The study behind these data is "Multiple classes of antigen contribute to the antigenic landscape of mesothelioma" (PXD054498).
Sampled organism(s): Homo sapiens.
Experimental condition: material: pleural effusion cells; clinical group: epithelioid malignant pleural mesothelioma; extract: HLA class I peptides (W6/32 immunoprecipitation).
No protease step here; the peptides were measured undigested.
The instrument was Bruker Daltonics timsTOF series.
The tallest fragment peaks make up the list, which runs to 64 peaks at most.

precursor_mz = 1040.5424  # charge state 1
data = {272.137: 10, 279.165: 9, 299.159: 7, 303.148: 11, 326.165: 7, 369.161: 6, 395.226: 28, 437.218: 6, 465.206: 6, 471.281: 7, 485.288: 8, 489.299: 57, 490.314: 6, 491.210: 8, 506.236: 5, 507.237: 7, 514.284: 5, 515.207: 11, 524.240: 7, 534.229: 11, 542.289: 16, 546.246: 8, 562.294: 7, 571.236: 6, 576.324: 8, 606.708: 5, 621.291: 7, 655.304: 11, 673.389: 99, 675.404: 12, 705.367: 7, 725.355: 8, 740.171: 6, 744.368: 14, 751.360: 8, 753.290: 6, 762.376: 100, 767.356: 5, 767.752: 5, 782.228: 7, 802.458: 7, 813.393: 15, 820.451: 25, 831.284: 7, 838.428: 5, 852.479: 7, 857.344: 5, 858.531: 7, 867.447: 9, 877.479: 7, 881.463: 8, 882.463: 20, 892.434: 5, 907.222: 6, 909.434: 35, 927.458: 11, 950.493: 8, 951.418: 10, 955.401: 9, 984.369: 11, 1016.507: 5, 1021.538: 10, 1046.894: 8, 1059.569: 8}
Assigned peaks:
* 279.165 = y2 +FL
* 489.299 = y4 +PI
* 576.324 = y5 +S
* 673.389 = y6 +P
* 820.451 = y7 +F
* 877.479 = y8 +G
* 465.206 = b4
* 762.376 = b7 +SPI
* 909.434 = b8 +F
* 802.458 = y7-18
* 534.229 = b5-18
* 744.368 = b7-18
* 437.218 = a4
* 395.226 = int PSPI
* 542.289 = int PSPIF
Likeliest peptide: YGFPSPIFL - 0.99
Formula: C54H73N9O12
Calculated monoisotopic mass: 1039.5379 Da
Precursor mass error: -2.6 ppm
Backbone bonds with an ion: 7 of 8
From protein: Nucleotide sugar transporter SLC35D2 (SLC35D2, Q76EJ3)
Species: Homo sapiens
Neutral mass: 1039.535 Da
Residues the ladder does not order: P6-I7